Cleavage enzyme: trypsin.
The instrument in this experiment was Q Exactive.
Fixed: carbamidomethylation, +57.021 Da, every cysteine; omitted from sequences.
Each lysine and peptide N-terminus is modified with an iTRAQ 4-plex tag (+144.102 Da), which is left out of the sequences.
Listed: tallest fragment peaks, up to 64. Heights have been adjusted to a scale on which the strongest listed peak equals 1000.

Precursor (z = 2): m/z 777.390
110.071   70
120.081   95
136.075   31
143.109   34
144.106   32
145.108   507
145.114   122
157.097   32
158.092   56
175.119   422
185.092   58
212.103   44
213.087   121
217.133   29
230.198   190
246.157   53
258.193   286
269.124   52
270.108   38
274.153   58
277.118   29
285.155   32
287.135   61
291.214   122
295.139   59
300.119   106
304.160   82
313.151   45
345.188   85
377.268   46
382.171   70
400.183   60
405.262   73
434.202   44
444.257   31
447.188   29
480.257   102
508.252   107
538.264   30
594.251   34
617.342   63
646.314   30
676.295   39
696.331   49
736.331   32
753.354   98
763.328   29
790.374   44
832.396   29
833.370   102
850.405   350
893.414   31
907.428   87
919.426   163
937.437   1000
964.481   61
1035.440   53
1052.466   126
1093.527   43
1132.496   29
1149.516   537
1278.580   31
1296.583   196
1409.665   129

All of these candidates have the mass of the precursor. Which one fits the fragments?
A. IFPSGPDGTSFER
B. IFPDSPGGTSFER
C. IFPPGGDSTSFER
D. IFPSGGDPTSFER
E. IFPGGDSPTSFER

B
Count the b and y ions that match: 9 for A, 13 for B, 8 for C, 8 for D and 8 for E.

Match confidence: near certain
Marked peaks:
y1 175.119
y2 304.160
y4 538.264
y6 696.331
y7 753.354
y8 850.405
y9 937.437
y10 1052.466
y11 1149.516
y12 1296.583
b1 258.193
b2 405.262
b4 617.342
y1-NH3 158.092
y2-NH3 287.135
y3-NH3 434.202
y7-NH3 736.331
y8-H2O 832.396
y9-H2O 919.426
y10-NH3 1035.440
y11-NH3 1132.496
y12-H2O 1278.580
a1 230.198
a2 377.268
int. SP-CO 157.097
int. SP 185.092
int. PGG 212.103
int. PD 213.087
int. FE 277.118
int. PDS 300.119
int. PGGT 313.151
int. PGGTS 400.183
int. FPDS 447.188
imm(F) 120.081
cleaved tag 145.108